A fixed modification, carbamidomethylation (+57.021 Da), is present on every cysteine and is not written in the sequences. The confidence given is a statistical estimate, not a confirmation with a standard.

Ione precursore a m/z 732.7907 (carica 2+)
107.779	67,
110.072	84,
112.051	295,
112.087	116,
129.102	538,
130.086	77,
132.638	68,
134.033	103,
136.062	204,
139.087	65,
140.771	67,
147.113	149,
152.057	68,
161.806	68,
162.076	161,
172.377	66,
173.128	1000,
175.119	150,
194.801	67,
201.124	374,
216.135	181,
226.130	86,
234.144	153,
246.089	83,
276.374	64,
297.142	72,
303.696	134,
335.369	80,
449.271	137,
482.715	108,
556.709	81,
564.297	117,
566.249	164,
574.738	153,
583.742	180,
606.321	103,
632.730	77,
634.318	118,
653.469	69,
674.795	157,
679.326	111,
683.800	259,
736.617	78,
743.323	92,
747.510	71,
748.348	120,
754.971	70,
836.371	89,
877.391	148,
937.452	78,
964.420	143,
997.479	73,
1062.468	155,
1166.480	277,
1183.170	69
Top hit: SLSDSES(ph)DDSKSK
Reliability: 85%
Could also be: SLSDS(ph)ESDDSKSK [15%]
The fragments leave the site open.
Modifications: phosphorylation on S7 | Calculated monoisotopic mass: 1463.5665 Da | Mass error: +0.3 ppm | Matched intensity: 52% | Protein's organism: Homo sapiens | Measured neutral mass: 1463.567 Da | Order not shown by the fragments: S1-L2, S3-S7, S10-K11
Peak labels for the leading candidate: 129.102 = y1-18, 130.086 = y1-17, 147.113 = y1, 173.128 = a2, 201.124 = b2, 216.135 = y2-18, 234.144 = y2, 449.271 = y4, 482.715 = y9-98^2+, 564.297 = y5, 583.742 = y11-98^2+, 632.730 = y11^2+, 679.326 = y6, 683.800 = precursor-98^2+, 748.348 = y7-98, 877.391 = y8-98, 964.420 = y9-98, 1166.480 = y11-98

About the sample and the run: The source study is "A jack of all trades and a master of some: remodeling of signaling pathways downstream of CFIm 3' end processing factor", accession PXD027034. Species sampled: Homo sapiens. Experimental condition: material: cultured cells (cell line). Recorded on Q Exactive HF.